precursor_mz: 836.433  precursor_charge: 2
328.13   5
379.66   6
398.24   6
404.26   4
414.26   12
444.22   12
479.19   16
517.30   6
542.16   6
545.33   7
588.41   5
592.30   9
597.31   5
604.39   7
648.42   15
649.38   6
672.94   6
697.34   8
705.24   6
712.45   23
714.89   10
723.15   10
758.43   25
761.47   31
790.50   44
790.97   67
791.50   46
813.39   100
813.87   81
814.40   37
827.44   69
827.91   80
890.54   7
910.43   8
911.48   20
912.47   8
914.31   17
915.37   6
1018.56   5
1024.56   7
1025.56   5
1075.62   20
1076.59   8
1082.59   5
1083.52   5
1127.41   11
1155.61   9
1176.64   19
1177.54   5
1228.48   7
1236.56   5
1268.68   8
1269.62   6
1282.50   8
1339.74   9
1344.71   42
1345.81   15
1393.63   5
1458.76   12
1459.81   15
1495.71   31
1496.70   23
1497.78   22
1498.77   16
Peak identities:
precursor-18^2+ 827.44
y13 1344.71
y7 761.47
b9 911.48
y10 1075.62
y11 1176.64
b5-17 479.19
y6 648.42
y13 isotope 1345.81
y14 1458.76
b11 1155.61
b13 1339.74
b12 1268.68
b9 isotope 912.47
y10 isotope 1076.59
y8 890.54
b10 1024.56
y13^2+ 672.94
y6 isotope 649.38
y5 517.30
b12 isotope 1269.62
b14-17 1393.63
y11 isotope 1177.54
y9 1018.56
b10 isotope 1025.56
b6 597.31
b3 328.13
y4 404.26
ID: GRNPATGQEIMIAASR
Assignment confidence: 0.99
Monoisotopic mass: 1670.8522 Da | Matched intensity: 32% | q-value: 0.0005 | Protein match: DNA-binding protein HU (BAE27_06535, A0A1E7YVE8) | Location: 60-75 | Species: Acidithiobacillus caldus | Measured neutral mass: 1670.851 Da | Residues the ladder does not order: G1-R2, P4-A5, A14-R16

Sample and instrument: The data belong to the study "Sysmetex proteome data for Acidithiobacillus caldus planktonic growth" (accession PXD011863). The specimen is from Acidithiobacillus caldus. Recorded for this sample: material: planktonic cells. For digestion, trypsin was used. The mass spectrometer was LTQ Orbitrap Elite. Fragments were measured at unit resolution, so match them within 0.5 m/z.